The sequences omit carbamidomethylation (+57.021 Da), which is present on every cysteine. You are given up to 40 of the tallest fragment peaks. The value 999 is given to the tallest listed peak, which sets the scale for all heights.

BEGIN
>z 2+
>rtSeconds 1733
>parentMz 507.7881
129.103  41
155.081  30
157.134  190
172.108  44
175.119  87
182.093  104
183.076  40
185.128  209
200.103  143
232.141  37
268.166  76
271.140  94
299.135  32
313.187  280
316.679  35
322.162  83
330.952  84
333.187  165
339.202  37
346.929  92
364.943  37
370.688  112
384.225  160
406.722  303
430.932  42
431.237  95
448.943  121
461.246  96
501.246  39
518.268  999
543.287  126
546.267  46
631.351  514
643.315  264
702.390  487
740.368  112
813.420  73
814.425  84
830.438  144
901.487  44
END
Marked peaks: 175.119 -> y1 +R | 232.141 -> y2 +G | 333.187 -> y3 +T | 461.246 -> y4 +Q | 518.268 -> y5 +G | 631.351 -> y6 +I | 702.390 -> y7 +A | 901.487 -> y9 +AQ | 185.128 -> b2 +LA | 313.187 -> b3 +Q | 384.225 -> b4 +A | 501.246 -> y5-NH3 | 813.420 -> y8-NH3 | 406.722 -> y8-H2O(2+) | 157.134 -> a2 | 172.108 -> int(AQ-CO) | 200.103 -> int(AQ) | 271.140 -> int(AQA)
Proposed sequence: LAQAIGQTGR
Certainty: very high, 99%
Other possibilities: n/a
Calculated mass: 1013.5618 Da; Precursor mass error: -0.1 ppm; Explained intensity: 68%; Taxon: Homo sapiens; Order not fixed by the main ion series: none

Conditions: The sample was prepared from Homo sapiens. Fragmentation type: HCD.